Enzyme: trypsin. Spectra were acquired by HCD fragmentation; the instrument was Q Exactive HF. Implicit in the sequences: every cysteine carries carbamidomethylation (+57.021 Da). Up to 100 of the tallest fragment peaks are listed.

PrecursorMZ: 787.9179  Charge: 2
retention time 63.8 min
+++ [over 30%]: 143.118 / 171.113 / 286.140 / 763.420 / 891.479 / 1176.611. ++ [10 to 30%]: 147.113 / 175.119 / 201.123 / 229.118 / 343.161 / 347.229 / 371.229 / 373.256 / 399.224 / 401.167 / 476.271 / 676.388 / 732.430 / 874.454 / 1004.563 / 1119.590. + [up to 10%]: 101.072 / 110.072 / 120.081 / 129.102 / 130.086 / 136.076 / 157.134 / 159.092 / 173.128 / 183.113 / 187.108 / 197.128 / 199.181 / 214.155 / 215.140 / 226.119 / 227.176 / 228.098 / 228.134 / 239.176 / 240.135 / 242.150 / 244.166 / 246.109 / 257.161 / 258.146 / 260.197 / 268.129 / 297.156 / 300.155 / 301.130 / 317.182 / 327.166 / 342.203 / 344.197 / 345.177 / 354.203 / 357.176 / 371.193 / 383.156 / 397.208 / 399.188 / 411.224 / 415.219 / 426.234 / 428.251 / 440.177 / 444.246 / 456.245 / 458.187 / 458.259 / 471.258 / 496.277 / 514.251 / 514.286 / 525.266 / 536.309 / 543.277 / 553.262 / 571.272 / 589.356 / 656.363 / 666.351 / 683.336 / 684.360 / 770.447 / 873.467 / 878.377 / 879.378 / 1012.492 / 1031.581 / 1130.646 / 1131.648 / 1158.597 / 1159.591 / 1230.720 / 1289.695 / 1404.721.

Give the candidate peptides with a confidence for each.
GIDLGDIQSSIESIK
ID confidence: high, 99%
Could also be: none in contention

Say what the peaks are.
y1: 147.113
y2: 260.197
y3: 347.229
y4: 476.271
y5: 589.356
y6: 676.388
y7: 763.420
y8: 891.479
y9: 1004.563
y10: 1119.590
y11: 1176.611
y12: 1289.695
y13: 1404.721
b2: 171.113
b3: 286.140
b4: 399.224
b5: 456.245
b6: 571.272
b7: 684.360
y1-H2O: 129.102
y1-NH3: 130.086
y4-H2O: 458.259
y8-H2O: 873.467
y8-NH3: 874.454
y11-H2O: 1158.597
y11-NH3: 1159.591
b3-H2O: 268.129
b6-H2O: 553.262
b7-H2O: 666.351
a2: 143.118
a3: 258.146
a4: 371.229
a5: 428.251
a6: 543.277
a7: 656.363
SI-CO internal: 173.128
SI-H2O internal: 183.113
SI internal: 201.123
IQ-CO internal: 214.155
ID internal: 229.118
IQ internal: 242.150
IDL internal: 342.203
DIQ internal: 357.176
DLGD internal: 401.167
Q immonium: 101.072

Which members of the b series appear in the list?
b2, b3, b4, b5, b6 and b7.